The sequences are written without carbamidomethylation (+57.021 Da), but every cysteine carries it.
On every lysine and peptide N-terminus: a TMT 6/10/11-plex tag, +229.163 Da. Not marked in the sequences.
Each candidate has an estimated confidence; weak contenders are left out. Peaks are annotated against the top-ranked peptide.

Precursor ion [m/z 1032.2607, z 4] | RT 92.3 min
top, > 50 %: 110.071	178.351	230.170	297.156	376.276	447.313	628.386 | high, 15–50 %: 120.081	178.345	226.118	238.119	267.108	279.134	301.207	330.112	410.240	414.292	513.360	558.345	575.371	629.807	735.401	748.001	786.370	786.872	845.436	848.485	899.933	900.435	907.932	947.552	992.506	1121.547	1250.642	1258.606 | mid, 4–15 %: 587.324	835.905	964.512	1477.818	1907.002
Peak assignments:
immonium H	110.07
immonium F	120.08
int. PQ	226.12
cleaved tag	230.17
int. EH	267.11
int. PQA	297.16
b1	301.21
y1	376.28
int. IPQA	410.24
b2	414.29
y2	447.31
b3	513.36
y3-17	558.35
y3	575.37
b4	628.39
b9^2+	629.81
y4	735.40
b12^2+	786.37
b12^2+ isotope	786.87
b13^2+	835.91
b6	845.44
y5	848.49
b14^2+	899.93
b14^2+ isotope	900.44
y6	947.55
a7	964.51
b7	992.51
b8	1121.55
b9	1258.61
Peptide candidates:
1) AIVDCGFEHPSEVQHECIPQAILGM[Oxidation]DVLCQAK | 0.98
Elemental formula: C172[13C]8H287N45[15N]2O55S4
Monoisotopic mass: 4125.0198 Da
Precursor error: -1.5 ppm
Share of listed intensity explained: 79%
Observed mass: 4125.014 Da

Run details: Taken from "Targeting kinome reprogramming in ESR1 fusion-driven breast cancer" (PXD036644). The study covers Homo sapiens and Mus musculus. The sample: material: patient-derived xenograft tumor; clinical group: ER-positive breast cancer; fraction: 04. The sample was digested using trypsin. Spectra from LTQ Orbitrap, fragmentation method HCD.